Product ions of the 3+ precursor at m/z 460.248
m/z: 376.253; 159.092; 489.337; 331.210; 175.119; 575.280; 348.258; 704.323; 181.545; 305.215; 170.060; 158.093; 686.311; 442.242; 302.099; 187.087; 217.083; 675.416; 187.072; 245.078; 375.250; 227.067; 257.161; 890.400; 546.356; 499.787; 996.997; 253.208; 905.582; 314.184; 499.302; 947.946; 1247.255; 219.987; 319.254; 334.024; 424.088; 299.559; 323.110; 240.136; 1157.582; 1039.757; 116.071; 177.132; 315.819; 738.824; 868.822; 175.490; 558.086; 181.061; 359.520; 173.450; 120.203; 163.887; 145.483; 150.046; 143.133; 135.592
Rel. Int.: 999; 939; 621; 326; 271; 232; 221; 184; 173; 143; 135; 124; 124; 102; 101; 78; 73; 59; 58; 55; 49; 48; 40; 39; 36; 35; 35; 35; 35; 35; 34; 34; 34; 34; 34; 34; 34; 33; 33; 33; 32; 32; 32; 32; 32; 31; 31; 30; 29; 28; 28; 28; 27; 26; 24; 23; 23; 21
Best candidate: [+304.2071]-ALWEDEGVR
ID confidence: 0.99
PTMs: a TMTpro tag on the N-terminus | Elemental formula: C55[13C]7H96N14[15N]2O19 | Explained intensity: 77% | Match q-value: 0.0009 | Source protein: Guanine nucleotide-binding protein G(s) subunit alpha isoforms XLas (Gnas, Q6R0H7) | Location: 891-899 | Precursor neutral mass: 1377.722 Da | Order taken from the database: D5-E6, G7-V8
Ions assigned: b(1) at 376.253; imm(W) at 159.092; b(2) at 489.337; y(3) at 331.210; y(1) at 175.119; y(5) at 575.280; a(1) at 348.258; y(6) at 704.323; intact tag at 305.215; y(1)-NH3 at 158.093; y(6)-H2O at 686.311; y(4)-H2O at 442.242; int DEG at 302.099; int ED-CO at 217.083; b(3) at 675.416; int EG at 187.072; int ED at 245.078; int ED-H2O at 227.067; y(2)-NH3 at 257.161; y(7) at 890.400; y(3)-NH3 at 314.184

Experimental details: The biological material was derived from Mus musculus. Sample details: strain: Ts65Dn x B6C3F1 offspring; material: cerebral cortex synaptic fraction; extract: Triton-insoluble synaptic fraction. The digest was prepared with trypsin. Instrument = Orbitrap Fusion.